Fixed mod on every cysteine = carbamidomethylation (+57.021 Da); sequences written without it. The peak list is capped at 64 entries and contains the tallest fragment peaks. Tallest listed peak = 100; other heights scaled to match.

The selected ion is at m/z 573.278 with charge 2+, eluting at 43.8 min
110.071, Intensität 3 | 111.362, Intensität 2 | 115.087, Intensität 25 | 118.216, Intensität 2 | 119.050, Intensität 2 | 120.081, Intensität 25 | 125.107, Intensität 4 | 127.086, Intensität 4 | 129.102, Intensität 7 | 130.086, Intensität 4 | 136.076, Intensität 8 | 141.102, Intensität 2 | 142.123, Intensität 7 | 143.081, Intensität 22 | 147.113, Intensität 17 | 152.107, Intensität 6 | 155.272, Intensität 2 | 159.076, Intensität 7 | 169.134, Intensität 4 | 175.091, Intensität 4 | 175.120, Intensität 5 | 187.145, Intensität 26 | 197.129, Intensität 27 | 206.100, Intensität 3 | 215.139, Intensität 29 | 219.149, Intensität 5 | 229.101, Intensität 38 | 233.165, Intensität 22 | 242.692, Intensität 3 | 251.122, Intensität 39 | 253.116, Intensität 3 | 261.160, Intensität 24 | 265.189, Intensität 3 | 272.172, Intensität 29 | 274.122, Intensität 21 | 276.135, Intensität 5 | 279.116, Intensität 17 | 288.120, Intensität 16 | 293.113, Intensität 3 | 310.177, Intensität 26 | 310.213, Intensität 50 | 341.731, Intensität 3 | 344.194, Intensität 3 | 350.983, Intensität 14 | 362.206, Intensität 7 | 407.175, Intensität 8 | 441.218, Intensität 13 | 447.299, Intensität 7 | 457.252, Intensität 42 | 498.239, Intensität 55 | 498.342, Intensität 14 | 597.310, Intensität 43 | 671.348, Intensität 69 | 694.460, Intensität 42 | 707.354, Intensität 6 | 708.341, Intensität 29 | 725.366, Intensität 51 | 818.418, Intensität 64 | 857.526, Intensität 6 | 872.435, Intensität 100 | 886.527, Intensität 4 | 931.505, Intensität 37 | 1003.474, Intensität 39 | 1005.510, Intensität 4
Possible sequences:
1. AAMFQVGMYK	secure
Modified residues: none
Formula: C52H80N12O13S2
Share of listed intensity explained: 41%
Cleavages seen: 8 of 9
Protein match: Mitogen-activated protein kinase kinase kinase 6 (MAP3K6, O95382)
Protein's organism: Homo sapiens
Observed mass: 1144.541 Da
Order not shown by the fragments: none
Explained peaks:
115.09 → a2
120.08 → Imm-F
129.10 → y1-H2O
130.09 → y1-NH3
136.08 → Imm-Y
143.08 → b2
147.11 → y1
274.12 → b3
310.18 → y2
407.18 → internal-MFQ
441.22 → y3
498.24 → y4
597.31 → y5
708.34 → y6-NH3
725.37 → y6
872.44 → y7
1003.47 → y8

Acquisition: The sample was prepared from Homo sapiens. Ions fragmented via HCD.